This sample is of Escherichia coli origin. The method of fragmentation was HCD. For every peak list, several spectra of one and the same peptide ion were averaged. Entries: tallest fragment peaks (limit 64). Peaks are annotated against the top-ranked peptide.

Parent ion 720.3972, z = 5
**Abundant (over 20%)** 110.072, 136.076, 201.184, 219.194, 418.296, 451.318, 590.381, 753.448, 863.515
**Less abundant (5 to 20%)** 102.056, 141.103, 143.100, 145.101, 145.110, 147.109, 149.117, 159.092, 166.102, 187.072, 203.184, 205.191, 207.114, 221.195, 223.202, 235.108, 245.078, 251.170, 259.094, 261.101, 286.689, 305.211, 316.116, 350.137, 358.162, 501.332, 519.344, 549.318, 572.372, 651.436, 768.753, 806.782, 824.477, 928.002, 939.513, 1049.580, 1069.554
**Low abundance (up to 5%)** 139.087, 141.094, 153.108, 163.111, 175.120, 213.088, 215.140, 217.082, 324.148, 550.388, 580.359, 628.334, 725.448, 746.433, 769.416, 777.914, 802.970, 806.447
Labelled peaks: y1 +K[+304.2054] at 451.318, y2 +V at 550.388, y3 +T at 651.436, y5 +PD at 863.515, y6 +W at 1049.580, y14^3 at 768.753, y15^3 +L at 806.447, b1 +[+304.2054]-I at 418.296, b2 +T at 519.344, b3 +A at 590.381, b4 +Y at 753.448, b5 +A at 824.477, b6 +D at 939.513, b2-H2O at 501.332, b3-H2O at 572.372, a4 at 725.448, int. AD at 187.072, int. AY-CO at 207.114, int. PD at 213.088, int. DT at 217.082, int. AY at 235.108, int. DE at 245.078, int. ADE at 316.116, int. HW at 324.148, int. YAD at 350.137, int. DEL at 358.162, immonium E at 102.056, immonium H at 110.072, immonium Y at 136.076, immonium W at 159.092, intact tag at 305.211, y15^3 M+1 at 806.782
Putative peptide: [+304.2054]-ITAYADELLNDLDK[+304.2054]LDHWPDTVK[+304.2054]
Certainty: confident
PTMs: an iTRAQ 8-plex tag on the N-terminus, an iTRAQ 8-plex tag on K14 and an iTRAQ 8-plex tag on K23; Formula: C142[13C]21H257N38[15N]3O49; Backbone bonds with an ion: 13 of 22; Protein match: Leucine--tRNA ligase (leuS, P07813); Location: 195-217; Order taken from the database: E7-L8, N10-H17, P19-D20